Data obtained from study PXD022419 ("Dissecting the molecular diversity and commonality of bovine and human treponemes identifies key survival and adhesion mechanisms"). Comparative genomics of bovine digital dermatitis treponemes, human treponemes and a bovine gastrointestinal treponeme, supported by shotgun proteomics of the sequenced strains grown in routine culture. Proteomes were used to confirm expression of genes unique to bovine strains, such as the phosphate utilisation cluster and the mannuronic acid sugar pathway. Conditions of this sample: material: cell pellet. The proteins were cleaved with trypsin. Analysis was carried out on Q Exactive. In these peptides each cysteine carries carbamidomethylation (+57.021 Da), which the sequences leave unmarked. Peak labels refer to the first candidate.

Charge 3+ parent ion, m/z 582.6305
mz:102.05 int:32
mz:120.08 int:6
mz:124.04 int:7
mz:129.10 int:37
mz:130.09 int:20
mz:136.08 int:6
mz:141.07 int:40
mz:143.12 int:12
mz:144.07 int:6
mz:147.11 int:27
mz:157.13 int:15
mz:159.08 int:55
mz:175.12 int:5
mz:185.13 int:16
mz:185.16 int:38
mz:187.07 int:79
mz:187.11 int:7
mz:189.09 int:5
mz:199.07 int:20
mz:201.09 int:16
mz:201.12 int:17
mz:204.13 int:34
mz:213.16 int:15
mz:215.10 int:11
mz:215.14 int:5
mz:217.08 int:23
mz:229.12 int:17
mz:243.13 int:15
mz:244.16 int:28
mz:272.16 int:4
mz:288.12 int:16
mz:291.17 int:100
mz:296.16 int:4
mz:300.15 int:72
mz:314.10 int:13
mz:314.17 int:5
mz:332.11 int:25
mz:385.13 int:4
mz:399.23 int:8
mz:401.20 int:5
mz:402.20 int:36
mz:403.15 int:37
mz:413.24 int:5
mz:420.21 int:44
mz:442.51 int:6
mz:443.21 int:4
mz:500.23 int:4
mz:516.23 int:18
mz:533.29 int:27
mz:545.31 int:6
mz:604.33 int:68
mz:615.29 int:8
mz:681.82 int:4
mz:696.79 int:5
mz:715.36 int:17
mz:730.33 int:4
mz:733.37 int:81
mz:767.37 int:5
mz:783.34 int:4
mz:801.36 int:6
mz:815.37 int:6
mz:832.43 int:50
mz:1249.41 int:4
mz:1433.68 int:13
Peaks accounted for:
147.11	y1 +K
204.13	y2 +G
291.17	y3 +S
420.21	y4 +E
533.29	y5 +L
604.33	y6 +A
733.37	y7 +E
832.43	y8 +V
187.07	b2 +GE
300.15	b3 +L
399.23	b4 +V
615.29	b6 +DT
730.33	b7 +D
801.36	b8 +A
129.10	y1-18
130.09	y1-17
187.11	y2-17
402.20	y4-18
715.36	y7-18
783.34	b8-18
159.08	a2
272.16	a3
157.13	int. AL-28
185.13	int. AL
185.16	int. LV-28
189.09	int. DT-28
199.07	int. DT-18
201.09	int. EA
201.12	int. VE-28
213.16	int. LV
215.10	int. VD
215.14	int. EL-28
217.08	int. DT
229.12	int. VE
243.13	int. EL
288.12	int. TDA
296.16	int. EAL-18
314.10	int. DTD-18
314.17	int. EAL
332.11	int. DTD
401.20	int. TDAL
403.15	int. DTDA
413.24	int. ALVE
443.21	int. EALE
102.05	immonium E
Peptide matches: {"GELVDTDALVEALESGK": 0.99}
Mods: none; Molecular formula: C74H124N18O30; Monoisotopic mass: 1744.8731 Da; Precursor error: -1.9 ppm; Bond coverage: 14 of 16; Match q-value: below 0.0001; Precursor neutral mass: 1744.870 Da; Order taken from the database: G1-E2, D5-T6